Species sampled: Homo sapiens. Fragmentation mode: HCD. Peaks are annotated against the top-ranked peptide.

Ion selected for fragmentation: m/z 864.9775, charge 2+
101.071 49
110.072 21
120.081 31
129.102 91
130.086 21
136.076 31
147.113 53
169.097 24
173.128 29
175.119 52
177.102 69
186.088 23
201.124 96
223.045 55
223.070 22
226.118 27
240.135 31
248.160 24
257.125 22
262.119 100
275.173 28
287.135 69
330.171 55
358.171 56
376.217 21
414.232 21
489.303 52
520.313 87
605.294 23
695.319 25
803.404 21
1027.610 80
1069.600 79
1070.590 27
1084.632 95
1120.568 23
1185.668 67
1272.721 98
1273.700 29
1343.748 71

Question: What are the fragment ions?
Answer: 147.11 -> y1; 248.16 -> y2; 376.22 -> y3; 489.30 -> y4; 1027.61 -> y9; 1084.63 -> y10; 1185.67 -> y11; 1272.72 -> y12; 1343.75 -> y13; 201.12 -> b2; 129.10 -> y1-H2O; 130.09 -> y1-NH3; 240.14 -> b3-H2O; 173.13 -> a2; 257.13 -> internal GQA; 287.14 -> internal TGQ; 358.17 -> internal TGQA; 101.07 -> Imm-Q

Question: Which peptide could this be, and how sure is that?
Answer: VTGQASTGPVTQIIQTK (prob. 0.99)

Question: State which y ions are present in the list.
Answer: y1, y2, y3, y4, y9, y10, y11, y12 and y13.

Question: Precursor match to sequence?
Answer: Referenced to the computed m/z of 864.9782, the error is -0.8 ppm.

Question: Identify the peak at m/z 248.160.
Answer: Identity of m/z 248.160: y2 - the last 2 residues (TK), charge 1+.